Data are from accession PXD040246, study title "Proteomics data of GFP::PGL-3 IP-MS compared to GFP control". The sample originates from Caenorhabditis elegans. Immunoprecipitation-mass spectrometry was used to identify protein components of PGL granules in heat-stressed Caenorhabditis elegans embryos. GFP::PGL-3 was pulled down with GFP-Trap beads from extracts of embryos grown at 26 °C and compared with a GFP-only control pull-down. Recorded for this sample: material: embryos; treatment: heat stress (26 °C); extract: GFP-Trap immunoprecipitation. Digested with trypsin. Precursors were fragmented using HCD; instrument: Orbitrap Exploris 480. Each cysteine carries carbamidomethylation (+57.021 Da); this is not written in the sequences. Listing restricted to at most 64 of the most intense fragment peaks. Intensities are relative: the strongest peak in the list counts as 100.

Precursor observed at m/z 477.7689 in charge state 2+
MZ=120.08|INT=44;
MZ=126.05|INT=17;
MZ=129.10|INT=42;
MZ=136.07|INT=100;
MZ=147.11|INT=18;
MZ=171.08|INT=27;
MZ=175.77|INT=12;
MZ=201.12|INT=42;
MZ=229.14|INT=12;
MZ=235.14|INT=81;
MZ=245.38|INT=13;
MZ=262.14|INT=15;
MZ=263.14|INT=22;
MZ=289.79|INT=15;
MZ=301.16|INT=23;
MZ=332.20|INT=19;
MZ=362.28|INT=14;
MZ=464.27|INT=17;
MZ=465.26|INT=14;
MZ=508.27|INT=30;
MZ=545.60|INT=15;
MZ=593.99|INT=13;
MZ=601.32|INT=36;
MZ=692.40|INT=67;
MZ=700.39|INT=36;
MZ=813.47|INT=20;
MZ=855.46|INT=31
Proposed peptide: VYALFVDK (99%)
Formula: C47H71N9O12 | Calculated mass: 953.5222 Da | Share of listed intensity explained: 59% | Bonds covered: 5 of 7 | From protein: Dynein heavy chain 7, axonemal (CELE_W05H9.2, Q23178) | Species: Caenorhabditis elegans
Marked peaks:
147.11 → y1
262.14 → y2
508.27 → y4
692.40 → y6
855.46 → y7
263.14 → b2
129.10 → y1-H2O
235.14 → a2
332.20 → int ALF
120.08 → Imm-F
136.07 → Imm-Y